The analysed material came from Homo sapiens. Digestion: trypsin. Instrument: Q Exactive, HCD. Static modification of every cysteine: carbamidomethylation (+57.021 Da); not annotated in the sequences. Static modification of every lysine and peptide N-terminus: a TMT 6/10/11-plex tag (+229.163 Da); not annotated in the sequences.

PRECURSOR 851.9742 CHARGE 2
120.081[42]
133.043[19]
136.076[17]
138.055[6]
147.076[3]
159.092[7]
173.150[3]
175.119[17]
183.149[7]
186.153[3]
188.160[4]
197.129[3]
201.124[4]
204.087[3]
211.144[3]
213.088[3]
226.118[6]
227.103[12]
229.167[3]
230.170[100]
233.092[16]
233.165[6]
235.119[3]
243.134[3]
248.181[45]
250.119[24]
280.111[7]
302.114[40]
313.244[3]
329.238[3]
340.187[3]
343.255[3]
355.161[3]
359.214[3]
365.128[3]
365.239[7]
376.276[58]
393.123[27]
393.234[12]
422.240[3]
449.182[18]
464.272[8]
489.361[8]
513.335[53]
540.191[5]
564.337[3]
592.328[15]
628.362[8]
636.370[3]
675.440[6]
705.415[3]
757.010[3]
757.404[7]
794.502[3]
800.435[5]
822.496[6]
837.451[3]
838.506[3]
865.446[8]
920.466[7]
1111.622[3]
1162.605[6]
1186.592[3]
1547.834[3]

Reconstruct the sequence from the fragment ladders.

The 2+ precursor at m/z 851.9742 corresponds to a neutral mass of 1701.934 Da.

y-ion series, C-terminus onward, starting at 19.018 (water plus a proton):
y1 376.276: +357.258 = K(+229.16)
y2 489.361: +113.085 = L/I
y3 675.440: +186.079 = W
y4 838.506: +163.066 = Y
y6 1111.622: +273.116 = maybe C(+57.02) + L/I, or S + W; order not shown
Gap between the last y ion and the whole peptide (MH+): 591.32 = an unread stretch

b ions, from the N-terminus, starting at a proton (1.007):
b1 393.234: +392.227 = Y with the terminal +229.16
b2 464.272: +71.038 = A
b3 592.328: +128.056 = Q
b4 705.415: +113.087 = L/I
b5 865.446: +160.031 = C(+57.02)

The match is YAQICYWIK (calculated mass 1701.932 Da). These steps cannot tell L from I.

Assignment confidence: confident
Marked peaks: imm(C(cam)) at 133.04 | imm(Y) at 136.08 | imm(W) at 159.09 | intact tag at 230.17 | a1 at 365.24 | y1 at 376.28 | b1 at 393.23 | b2 at 464.27 | y2 at 489.36 | a3 at 564.34 | b3 at 592.33 | y3 at 675.44 | b4 at 705.42 | a5 at 837.45 | y4 at 838.51 | b5 at 865.45 | y6 at 1111.62